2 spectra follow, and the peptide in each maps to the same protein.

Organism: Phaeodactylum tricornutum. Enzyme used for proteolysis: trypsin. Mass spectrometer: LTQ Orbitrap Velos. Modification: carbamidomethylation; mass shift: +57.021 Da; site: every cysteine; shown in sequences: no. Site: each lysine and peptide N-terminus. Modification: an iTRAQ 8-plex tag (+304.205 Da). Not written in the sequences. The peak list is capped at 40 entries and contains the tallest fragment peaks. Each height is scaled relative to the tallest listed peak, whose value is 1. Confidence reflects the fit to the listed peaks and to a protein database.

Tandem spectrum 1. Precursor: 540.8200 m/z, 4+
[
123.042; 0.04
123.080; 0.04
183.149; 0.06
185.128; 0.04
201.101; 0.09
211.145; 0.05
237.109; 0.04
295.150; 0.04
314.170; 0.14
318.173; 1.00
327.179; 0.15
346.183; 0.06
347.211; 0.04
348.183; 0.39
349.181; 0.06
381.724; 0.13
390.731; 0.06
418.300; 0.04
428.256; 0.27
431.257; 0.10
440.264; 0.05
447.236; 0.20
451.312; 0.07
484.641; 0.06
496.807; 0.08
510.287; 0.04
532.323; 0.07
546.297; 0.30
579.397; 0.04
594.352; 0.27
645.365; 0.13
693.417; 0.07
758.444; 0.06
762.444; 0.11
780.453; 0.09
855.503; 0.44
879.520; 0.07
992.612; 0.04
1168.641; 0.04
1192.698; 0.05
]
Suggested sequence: AAFVSVLAEIPLVVTGNR
Conf.: 0.99
Other contenders: none found
Peak labels: {"346.183": "y3+", "447.236": "y4+", "546.297": "y5+", "645.365": "y6+", "758.444": "y7+", "855.503": "y8+", "428.256": "y8++", "594.352": "b3+", "693.417": "b4+", "780.453": "b5+", "879.520": "b6+", "992.612": "b7+", "1192.698": "b9+", "762.444": "b5-H2O+", "183.149": "int IP-CO", "185.128": "int LA", "211.145": "int IP", "314.170": "int LAE"}

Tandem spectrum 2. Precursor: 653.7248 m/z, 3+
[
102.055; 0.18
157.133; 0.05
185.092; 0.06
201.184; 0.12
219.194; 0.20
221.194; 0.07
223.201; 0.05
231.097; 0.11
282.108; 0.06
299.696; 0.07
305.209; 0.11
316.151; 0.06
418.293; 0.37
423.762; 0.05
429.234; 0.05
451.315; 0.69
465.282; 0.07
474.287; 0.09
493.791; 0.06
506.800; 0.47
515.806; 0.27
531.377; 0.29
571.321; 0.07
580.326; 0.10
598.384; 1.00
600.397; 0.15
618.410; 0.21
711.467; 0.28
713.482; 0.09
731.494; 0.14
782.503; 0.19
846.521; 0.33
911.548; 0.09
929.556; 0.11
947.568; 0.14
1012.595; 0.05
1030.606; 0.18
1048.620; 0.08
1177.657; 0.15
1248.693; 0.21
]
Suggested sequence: ILSLDTTEALFK
Conf.: 0.99
Other contenders: none found
Peak labels: {"451.315": "y1+", "598.384": "y2+", "299.696": "y2++", "711.467": "y3+", "782.503": "y4+", "911.548": "y5+", "1012.595": "y6+", "506.800": "y6++", "418.293": "b1+", "531.377": "b2+", "618.410": "b3+", "731.494": "b4+", "846.521": "b5+", "947.568": "b6+", "1048.620": "b7+", "1177.657": "b8+", "1248.693": "b9+", "600.397": "b3-H2O+", "713.482": "b4-H2O+", "929.556": "b6-H2O+", "1030.606": "b7-H2O+", "231.097": "int TE", "316.151": "int SLD", "429.234": "int LSLD", "102.055": "immonium E", "305.209": "tag ion"}

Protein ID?
Coatomer subunit alpha (PHATRDRAFT_21929, B7G4Z7).

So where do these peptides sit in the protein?
ILSLDTTEALFK (619-630), AAFVSVLAEIPLVVTGNR (1076-1093).

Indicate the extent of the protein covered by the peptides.
Together they cover 30 out of 1270 residues (2%).